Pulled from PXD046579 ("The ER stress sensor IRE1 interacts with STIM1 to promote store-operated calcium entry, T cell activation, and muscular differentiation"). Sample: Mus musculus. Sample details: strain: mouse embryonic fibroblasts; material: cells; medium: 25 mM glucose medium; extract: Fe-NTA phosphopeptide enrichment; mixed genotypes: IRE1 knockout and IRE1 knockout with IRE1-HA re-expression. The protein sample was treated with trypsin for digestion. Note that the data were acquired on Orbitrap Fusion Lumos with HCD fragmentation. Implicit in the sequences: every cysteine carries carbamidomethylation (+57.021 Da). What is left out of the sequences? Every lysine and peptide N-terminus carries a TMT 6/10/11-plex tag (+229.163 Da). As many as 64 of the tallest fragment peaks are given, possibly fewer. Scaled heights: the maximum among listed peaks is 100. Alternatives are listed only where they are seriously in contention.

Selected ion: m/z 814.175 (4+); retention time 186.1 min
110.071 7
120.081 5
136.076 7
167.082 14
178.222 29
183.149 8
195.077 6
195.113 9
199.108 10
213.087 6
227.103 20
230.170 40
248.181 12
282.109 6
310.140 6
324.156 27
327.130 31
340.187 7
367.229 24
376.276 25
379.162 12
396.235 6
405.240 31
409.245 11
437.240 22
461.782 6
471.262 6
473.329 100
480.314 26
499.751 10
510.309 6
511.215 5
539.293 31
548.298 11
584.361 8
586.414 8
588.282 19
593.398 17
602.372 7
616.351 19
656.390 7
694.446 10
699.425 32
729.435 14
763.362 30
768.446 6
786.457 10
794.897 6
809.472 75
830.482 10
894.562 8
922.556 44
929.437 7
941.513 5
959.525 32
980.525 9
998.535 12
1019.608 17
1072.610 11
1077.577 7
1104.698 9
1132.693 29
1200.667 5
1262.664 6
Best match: HLLTDLPLPPELPGGDPSPPDS[+79.9663]PEPK - tentative / HLLTDLPLPPELPGGDPS[+79.9663]PPDSPEPK - tentative
The peaks do not settle the modification site.
Protein match: Cyclin-dependent kinase 12 (Cdk12, Q14AX6)
Location: 660-685
Fragment ions (best match): y(2) (473.329), b(5) (809.472), b(6) (922.556), intact tag (230.170), y(4) (699.425), b(5)++ (405.240), PGGD internal (327.130), y(8)-H3PO4++ (539.293), b(8) (1132.693), PPE internal (324.156), b(2) (480.314), y(1) (376.276), b(1) (367.229), LPPE internal (437.240), PE internal (227.103), y(8)++ (588.282), b(3) (593.398), b(7) (1019.608), PE-CO internal (199.108), b(4) (694.446), a(8) (1104.698), y(7)-H3PO4 (980.525), PP internal (195.113), a(6) (894.562), y(3)-H2O (584.361), immonium H (110.071), y(8)-H3PO4 (1077.577), PEL internal (340.187), y(3) (602.372), b(6)++ (461.782), b(5)-H2O++ (396.235), PPD internal (310.140), DP internal (213.087), y(5)-H3PO4 (768.446), b(7)++ (510.309), PGGDPS internal (511.215)